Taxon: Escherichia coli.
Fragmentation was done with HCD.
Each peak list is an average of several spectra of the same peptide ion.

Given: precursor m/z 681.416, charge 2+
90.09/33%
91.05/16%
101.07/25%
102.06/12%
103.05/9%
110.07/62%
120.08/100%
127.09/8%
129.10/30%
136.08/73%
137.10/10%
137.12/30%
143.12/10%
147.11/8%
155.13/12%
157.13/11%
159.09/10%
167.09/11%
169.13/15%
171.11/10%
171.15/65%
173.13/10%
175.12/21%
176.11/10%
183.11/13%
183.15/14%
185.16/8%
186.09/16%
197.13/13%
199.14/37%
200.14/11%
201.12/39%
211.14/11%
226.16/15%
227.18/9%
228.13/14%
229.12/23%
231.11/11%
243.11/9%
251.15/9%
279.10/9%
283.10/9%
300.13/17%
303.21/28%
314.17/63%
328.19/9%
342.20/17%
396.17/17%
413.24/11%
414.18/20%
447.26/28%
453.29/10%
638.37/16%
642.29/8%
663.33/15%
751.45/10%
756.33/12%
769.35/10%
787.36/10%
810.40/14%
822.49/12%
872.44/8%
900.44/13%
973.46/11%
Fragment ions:
| m/z | ion |
|---|---|
| 155.13 | y1 |
| 226.16 | y2 |
| 453.29 | y4 |
| 638.37 | y6 |
| 751.45 | y7 |
| 822.49 | y8 |
| 199.14 | b2 |
| 314.17 | b3 |
| 137.12 | y1-H2O |
| 171.15 | a2 |
| 101.07 | imm Q |
Leading candidate: VVDILALGQNIAK[Label:13C(6)15N(2)]
Probability: 99%
Chemical formula: C55[13C]6H108N14[15N]2O18; Bonds covered: 8 of 12; Protein match: UvrABC system protein B (uvrB, P0A8F8); Protein positions: 593-605; Residues whose order the peaks leave open: G8-Q9, N10-I11